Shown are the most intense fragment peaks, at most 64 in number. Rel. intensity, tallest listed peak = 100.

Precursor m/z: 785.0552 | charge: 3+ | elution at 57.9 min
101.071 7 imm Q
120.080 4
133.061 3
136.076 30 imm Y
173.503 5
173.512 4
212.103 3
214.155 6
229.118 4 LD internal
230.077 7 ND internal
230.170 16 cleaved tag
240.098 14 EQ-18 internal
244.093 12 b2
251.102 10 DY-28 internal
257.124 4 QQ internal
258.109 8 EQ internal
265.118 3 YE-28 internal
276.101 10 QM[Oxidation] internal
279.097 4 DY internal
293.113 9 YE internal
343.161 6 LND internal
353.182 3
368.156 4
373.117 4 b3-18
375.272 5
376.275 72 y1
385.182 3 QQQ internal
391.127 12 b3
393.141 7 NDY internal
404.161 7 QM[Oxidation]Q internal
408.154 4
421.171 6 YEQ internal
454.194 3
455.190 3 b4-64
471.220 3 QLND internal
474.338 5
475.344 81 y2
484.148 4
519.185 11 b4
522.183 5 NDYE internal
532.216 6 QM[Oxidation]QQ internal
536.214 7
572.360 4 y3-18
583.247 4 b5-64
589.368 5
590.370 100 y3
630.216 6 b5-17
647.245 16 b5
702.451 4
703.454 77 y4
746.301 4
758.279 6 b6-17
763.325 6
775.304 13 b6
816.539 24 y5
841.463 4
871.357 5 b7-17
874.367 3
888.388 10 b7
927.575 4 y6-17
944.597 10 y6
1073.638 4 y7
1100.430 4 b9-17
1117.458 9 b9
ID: DQM[Oxidation]QQQLNDYEQLLDVK[TMT6plex]
P(correct): 99%
Lower-ranked matches: none close
Molecular formula: C97[13C]4H162N25[15N]O36S
Precursor error: -1.4 ppm
Share of listed intensity explained: 89%
Cleavages seen: 14 of 16
Taxon: Homo sapiens

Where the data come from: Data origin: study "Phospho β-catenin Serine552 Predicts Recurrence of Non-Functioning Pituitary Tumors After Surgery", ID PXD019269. Material from Homo sapiens was analysed. Digestion of the proteins employed trypsin. Instrument used: LTQ Orbitrap. Fragmentation used: HCD.